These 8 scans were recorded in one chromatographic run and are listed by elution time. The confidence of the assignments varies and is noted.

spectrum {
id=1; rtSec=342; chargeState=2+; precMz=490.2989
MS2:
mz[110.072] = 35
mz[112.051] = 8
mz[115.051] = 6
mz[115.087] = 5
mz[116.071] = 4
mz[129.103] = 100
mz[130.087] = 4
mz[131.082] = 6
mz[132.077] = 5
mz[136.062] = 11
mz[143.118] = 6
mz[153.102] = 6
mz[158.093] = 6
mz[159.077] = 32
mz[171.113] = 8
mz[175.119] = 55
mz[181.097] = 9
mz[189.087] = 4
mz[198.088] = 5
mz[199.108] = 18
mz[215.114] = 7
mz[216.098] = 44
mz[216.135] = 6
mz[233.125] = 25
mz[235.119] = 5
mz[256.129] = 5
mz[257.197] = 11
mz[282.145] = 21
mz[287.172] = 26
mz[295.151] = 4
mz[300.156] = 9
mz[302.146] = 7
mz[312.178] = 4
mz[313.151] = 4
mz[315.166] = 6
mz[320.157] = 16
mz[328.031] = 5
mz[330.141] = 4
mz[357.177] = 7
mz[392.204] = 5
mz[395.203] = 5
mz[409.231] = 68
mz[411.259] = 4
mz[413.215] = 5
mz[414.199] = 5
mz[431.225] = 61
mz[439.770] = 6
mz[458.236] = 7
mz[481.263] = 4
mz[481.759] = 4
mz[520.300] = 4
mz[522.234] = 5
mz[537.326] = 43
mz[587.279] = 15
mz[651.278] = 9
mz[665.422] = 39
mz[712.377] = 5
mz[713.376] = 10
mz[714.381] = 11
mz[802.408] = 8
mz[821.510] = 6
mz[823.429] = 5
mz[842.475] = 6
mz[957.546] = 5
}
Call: TGGVKKPHR (0.90)
Modified residues: none | Calculated mass: 978.5723 Da | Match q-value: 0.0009
Peak labels: 110.07 is immonium H, 115.05 is internal-GG, 131.08 is a2+, 158.09 is y1-NH3+, 159.08 is b2+, 175.12 is y1+, 198.09 is b3-H2O+, 216.10 is b3+, 235.12 is internal-PH, 257.20 is internal-KK, 287.17 is a4+, 295.15 is y2-NH3+, 312.18 is y2+, 315.17 is b4+, 392.20 is y3-NH3+, 409.23 is y3+, 411.26 is y7++, 439.77 is y8++, 520.30 is y4-NH3+, 537.33 is y4+, 665.42 is y5+, 821.51 is y7+

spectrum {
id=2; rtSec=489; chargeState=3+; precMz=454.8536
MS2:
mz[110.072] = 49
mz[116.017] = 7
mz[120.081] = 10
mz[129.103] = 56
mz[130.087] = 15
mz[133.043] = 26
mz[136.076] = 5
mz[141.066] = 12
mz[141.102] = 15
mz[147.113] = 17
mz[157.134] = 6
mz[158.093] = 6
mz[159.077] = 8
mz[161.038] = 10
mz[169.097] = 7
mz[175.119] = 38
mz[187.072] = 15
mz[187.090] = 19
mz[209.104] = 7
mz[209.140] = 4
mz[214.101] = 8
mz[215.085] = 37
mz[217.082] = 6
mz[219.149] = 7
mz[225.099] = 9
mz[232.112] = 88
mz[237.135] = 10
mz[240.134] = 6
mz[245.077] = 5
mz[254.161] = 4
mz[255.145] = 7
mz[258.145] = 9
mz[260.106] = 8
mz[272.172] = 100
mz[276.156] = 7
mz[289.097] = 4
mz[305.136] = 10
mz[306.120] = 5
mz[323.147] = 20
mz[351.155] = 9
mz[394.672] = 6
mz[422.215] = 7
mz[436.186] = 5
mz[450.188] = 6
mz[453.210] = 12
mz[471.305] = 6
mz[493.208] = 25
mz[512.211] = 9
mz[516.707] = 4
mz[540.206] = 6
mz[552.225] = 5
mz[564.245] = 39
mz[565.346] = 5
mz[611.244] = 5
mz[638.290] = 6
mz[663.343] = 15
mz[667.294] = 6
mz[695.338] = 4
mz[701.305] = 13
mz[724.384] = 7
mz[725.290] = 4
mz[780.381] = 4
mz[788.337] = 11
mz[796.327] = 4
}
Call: C(+57.02)VADESHAGC(+57.02)EK (0.99)
Modified residues: carbamidomethylation on C1 and carbamidomethylation on C10 | Calculated mass: 1361.5340 Da | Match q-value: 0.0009 | Organism: Bos taurus
Peak labels: 110.07 is immonium H, 129.10 is y1-H2O+, 130.09 is y1-NH3+, 133.04 is a1+, 147.11 is y1+, 232.11 is a2+, 258.15 is y2-H2O+, 260.11 is b2+, 276.16 is y2+, 289.10 is internal-AGC(+57.02), 351.16 is y6++, 394.67 is y7++, 436.19 is y3+, 450.19 is y8-H2O++, 493.21 is y4+, 516.71 is y9++, 552.23 is y10++, 564.25 is y5+, 701.31 is y6+, 788.34 is y7+

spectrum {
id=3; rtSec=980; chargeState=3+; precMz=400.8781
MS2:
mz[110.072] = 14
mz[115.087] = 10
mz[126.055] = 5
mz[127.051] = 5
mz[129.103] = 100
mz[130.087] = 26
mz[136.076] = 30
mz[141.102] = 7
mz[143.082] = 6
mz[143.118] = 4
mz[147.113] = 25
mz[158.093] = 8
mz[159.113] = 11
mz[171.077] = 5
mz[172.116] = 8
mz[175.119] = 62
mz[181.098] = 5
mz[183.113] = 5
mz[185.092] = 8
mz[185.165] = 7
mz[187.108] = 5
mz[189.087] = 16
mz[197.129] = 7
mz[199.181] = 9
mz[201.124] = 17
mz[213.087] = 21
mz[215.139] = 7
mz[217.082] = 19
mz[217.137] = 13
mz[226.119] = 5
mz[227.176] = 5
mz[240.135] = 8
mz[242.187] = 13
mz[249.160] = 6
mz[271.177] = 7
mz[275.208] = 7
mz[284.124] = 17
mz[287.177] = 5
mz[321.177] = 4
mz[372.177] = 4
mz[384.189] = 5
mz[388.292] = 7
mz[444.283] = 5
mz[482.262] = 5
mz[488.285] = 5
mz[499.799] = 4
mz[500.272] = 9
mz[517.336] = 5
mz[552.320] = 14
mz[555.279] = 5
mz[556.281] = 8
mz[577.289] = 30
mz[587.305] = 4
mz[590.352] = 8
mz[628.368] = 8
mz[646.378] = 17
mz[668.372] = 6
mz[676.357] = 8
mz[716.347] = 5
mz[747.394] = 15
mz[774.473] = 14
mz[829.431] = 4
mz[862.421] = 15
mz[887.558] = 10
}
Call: AAVPDAVGK(+57.02)C(+57.02)R (0.75); else another sequence or form (0.25)
Peak labels: 115.09 is a2+, 143.08 is b2+, 158.09 is y1-NH3+, 175.12 is y1+, 284.12 is internal-PDA, 577.29 is y4+, 676.36 is y5+, 747.39 is y6+, 862.42 is y7+

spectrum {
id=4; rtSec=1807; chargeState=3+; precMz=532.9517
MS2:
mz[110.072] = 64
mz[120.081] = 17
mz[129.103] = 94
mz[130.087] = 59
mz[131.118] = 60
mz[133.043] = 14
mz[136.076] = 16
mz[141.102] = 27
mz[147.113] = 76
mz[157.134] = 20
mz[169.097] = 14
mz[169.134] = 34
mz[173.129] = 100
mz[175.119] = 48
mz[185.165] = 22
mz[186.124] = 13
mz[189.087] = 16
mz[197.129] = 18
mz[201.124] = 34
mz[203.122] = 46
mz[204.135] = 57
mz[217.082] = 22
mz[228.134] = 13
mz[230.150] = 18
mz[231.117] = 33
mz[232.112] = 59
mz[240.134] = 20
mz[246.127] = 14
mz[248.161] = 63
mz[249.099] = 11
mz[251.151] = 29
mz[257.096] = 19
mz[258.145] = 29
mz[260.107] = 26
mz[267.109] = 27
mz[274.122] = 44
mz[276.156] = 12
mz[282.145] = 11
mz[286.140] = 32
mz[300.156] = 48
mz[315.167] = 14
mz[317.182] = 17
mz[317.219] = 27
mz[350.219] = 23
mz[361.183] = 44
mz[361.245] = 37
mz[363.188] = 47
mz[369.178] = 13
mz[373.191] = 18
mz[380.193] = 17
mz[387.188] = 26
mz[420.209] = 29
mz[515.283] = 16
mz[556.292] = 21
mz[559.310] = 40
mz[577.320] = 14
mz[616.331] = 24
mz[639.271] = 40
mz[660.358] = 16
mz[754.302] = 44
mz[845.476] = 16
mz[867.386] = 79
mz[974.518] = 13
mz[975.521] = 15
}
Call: no peptide assigned

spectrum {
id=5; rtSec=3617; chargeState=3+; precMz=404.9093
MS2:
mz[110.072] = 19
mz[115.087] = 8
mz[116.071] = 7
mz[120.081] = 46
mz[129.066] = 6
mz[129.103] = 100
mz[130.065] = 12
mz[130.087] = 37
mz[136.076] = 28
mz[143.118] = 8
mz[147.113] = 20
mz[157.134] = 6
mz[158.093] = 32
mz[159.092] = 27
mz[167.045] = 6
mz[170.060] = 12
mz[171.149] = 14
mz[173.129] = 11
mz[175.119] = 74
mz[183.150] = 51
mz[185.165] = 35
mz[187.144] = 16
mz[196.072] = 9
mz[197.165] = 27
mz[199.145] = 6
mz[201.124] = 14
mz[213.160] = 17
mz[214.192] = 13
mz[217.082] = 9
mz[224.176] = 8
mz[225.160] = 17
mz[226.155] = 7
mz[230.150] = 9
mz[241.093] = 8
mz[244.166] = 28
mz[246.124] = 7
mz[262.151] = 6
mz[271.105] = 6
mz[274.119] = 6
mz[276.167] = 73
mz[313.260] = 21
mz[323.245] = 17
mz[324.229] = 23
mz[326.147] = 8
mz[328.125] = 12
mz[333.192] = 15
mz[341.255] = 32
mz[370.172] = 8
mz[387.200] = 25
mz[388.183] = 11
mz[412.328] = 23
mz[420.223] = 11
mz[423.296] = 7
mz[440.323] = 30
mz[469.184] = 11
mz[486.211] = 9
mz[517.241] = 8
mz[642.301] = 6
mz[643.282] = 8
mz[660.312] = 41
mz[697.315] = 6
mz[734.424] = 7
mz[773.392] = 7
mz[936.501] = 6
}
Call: KIVVLGS(-18.01)NSWK (0.85); else another sequence or form (0.15)
Modified residues: dehydration on S7 | Calculated mass: 1211.7026 Da | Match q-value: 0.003 | Organism: Mus musculus
Peak labels: 129.10 is y1-H2O+, 130.09 is y1-NH3+, 147.11 is y1+, 159.09 is immonium W, 214.19 is a2+, 224.18 is b2-H2O+, 225.16 is b2-NH3+, 241.09 is internal-GS(-18.01)N, 271.11 is internal-S(-18.01)NS, 313.26 is a3+, 323.25 is b3-H2O+, 324.23 is b3-NH3+, 328.13 is internal-GS(-18.01)NS, 333.19 is y2+, 341.26 is b3+, 387.20 is y7++, 412.33 is a4+, 420.22 is y3+, 423.30 is b4-NH3+, 440.32 is b4+, 517.24 is y4-NH3+, 642.30 is y6-H2O+, 643.28 is y6-NH3+, 660.31 is y6+, 773.39 is y7+

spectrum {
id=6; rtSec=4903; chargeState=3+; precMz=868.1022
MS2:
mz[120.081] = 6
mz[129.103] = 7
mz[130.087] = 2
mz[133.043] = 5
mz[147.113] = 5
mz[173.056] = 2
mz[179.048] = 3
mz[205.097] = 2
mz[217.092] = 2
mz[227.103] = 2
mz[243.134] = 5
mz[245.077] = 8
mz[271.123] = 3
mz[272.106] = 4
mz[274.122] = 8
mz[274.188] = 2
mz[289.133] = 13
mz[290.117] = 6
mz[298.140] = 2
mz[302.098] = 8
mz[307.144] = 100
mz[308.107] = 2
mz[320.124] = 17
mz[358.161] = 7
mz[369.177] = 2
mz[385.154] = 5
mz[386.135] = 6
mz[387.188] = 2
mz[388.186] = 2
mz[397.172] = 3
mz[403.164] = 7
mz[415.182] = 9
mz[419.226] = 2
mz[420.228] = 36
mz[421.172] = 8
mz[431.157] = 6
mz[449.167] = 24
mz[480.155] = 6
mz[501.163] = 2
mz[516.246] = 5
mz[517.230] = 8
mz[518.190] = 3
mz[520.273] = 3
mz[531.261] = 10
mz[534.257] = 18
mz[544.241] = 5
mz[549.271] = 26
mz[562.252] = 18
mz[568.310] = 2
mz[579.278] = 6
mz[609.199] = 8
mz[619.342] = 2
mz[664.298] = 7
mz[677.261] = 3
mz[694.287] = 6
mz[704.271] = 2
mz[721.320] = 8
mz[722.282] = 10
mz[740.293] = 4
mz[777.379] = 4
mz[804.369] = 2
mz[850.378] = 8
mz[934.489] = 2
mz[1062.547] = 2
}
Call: GIGSVPASLAQPEATC(+57.02)GASEVVTSGQK at M+1 (0.60); else another sequence or form (0.40)
Peak labels: 129.10 is y1-H2O+, 130.09 is y1-NH3+, 133.04 is immonium C(cam), 147.11 is y1+, 419.23 is y4+, 520.27 is y5+, 619.34 is y6+, 934.49 is y9+, 1062.55 is y11+

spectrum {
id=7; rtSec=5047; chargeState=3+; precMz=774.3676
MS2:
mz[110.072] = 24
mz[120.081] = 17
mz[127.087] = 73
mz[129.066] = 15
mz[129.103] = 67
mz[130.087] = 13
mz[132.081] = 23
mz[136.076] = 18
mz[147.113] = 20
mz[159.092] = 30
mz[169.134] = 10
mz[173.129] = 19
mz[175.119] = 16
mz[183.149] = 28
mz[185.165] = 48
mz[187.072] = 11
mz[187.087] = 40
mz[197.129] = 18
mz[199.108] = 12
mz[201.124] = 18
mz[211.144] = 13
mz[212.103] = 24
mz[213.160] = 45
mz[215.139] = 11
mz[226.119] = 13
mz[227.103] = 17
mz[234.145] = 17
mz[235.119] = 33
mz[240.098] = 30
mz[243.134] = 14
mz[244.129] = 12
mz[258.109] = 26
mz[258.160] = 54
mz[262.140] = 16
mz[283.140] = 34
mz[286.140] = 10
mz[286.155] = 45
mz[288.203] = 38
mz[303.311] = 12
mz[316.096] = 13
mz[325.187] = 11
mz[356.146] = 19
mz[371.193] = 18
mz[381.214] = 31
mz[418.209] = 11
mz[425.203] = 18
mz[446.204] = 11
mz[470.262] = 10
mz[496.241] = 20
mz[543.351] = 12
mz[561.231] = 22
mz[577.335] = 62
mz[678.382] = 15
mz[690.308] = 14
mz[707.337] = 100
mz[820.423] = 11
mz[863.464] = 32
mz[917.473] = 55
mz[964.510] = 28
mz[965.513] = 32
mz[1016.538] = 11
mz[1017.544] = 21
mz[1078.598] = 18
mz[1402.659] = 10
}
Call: VWFDKENPEEEPLPNAYDK at M+1 (0.90)
Modified residues: none | Calculated mass: 2319.0695 Da | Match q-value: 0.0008 | Organism: Mus musculus
Peak labels: 120.08 is immonium F, 129.10 is y1-H2O+, 130.09 is y1-NH3+, 136.08 is immonium Y, 147.11 is y1+, 159.09 is immonium W, 244.13 is y2-H2O+, 258.16 is a2+, 262.14 is y2+, 283.14 is internal-PNA, 286.16 is b2+, 325.19 is internal-LPN, 356.15 is internal-PEE, 425.20 is y3+, 446.20 is internal-PNAY, 496.24 is y4+, 561.23 is internal-PNAYD, 690.31 is y6-NH3+, 707.34 is y6+, 820.42 is y7+, 917.47 is y8+

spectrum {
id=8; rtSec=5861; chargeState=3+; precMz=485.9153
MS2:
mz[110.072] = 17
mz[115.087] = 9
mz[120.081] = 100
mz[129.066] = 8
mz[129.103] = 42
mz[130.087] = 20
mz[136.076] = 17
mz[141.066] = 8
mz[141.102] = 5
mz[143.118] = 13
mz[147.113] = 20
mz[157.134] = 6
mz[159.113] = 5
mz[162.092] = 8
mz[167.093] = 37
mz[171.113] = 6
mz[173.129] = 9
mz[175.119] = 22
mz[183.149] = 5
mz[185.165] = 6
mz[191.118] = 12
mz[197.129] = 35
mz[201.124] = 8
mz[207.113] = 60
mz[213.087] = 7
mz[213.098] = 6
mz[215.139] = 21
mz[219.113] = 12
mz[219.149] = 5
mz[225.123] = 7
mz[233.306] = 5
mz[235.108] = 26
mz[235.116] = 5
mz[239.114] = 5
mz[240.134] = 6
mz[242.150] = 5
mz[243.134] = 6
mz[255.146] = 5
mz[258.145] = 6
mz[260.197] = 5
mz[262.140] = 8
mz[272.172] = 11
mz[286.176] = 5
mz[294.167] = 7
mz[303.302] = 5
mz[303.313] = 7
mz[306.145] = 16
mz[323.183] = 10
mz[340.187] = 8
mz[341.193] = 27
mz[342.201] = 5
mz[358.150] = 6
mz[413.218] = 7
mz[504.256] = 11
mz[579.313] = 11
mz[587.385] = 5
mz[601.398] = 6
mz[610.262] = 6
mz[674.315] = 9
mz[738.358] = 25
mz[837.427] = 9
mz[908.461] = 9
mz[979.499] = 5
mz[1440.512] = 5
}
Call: ELSFAAVSFYH(+57.02)K (0.90)
Modified residues: carbamidomethylation on H11 | Calculated mass: 1454.7194 Da | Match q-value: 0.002 | Organism: Mus musculus
Peak labels: 110.07 is immonium H, 120.08 is immonium F, 129.10 is y1-H2O+, 130.09 is y1-NH3+, 136.08 is immonium Y, 147.11 is y1+, 215.14 is a2+, 225.12 is b2-H2O+, 240.13 is internal-AVS-H2O, 242.15 is internal-AAV, 243.13 is b2+, 258.15 is internal-AVS, 306.15 is internal-SFA, 323.18 is y2-H2O+, 341.19 is y2+, 504.26 is y3+, 738.36 is y5+, 837.43 is y6+, 908.46 is y7+, 979.50 is y8+

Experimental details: The sample was taken from Mus musculus. Peptides were produced with trypsin as the protease. Spectra were recorded on Q Exactive HF using HCD fragmentation.